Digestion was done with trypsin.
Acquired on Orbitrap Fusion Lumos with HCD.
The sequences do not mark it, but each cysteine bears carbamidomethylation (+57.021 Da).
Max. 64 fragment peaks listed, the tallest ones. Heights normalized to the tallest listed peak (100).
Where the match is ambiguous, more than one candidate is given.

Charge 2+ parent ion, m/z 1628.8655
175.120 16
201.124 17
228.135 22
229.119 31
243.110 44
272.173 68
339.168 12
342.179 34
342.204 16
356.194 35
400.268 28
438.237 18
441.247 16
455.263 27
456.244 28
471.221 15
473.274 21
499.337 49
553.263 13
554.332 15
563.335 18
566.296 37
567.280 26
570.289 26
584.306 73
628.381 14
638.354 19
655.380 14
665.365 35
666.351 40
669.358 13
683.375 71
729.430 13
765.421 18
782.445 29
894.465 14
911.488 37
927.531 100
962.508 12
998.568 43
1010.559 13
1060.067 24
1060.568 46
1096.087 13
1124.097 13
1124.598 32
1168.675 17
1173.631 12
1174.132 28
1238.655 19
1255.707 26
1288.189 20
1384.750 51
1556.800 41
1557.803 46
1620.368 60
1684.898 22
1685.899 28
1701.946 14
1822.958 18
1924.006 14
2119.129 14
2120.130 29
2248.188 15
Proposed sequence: EVINQVVEVGAPVTHKGDESGLAPTTEVKPR [0.99]
PTMs: none | Mass error: +2.0 ppm | Matched intensity: 86% | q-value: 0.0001 | Residues the ladder does not order: E1-V2, G10-A11, P12-H15, G17-D18, G21-L22, P24-T25
Ions assigned: {"927.531": "y8", "584.306": "b5", "683.375": "b6", "272.173": "y2", "1620.368": "prec-NH3 2+", "1384.750": "y13", "499.337": "y4", "1557.803": "y15 13C", "1060.568": "y20 2+ 13C", "243.110": "internal NQ", "998.568": "y9", "1556.800": "y15", "666.351": "b6-NH3", "566.296": "b5-H2O", "911.488": "b8", "665.365": "b6-H2O", "356.194": "internal INQ", "342.179": "internal NQV", "1124.598": "y22 2+ 13C", "229.119": "b2", "782.445": "b7", "2120.130": "y20 13C", "400.268": "y3", "456.244": "b4", "1685.899": "y16 13C", "1174.132": "y23 2+ 13C", "455.263": "internal VINQ", "567.280": "b5-NH3", "1255.707": "y12", "1060.067": "y20 2+", "228.135": "internal IN", "1684.898": "y16", "438.237": "b4-H2O", "563.335": "internal PVTHK", "765.421": "b7-NH3", "1168.675": "y11", "201.124": "a2", "342.204": "b3", "175.120": "y1", "441.247": "internal NQVV", "894.465": "b8-NH3", "2119.129": "y20", "628.381": "y5", "655.380": "a6", "729.430": "y6", "1010.559": "b9", "1124.097": "y22 2+", "1173.631": "y23 2+"}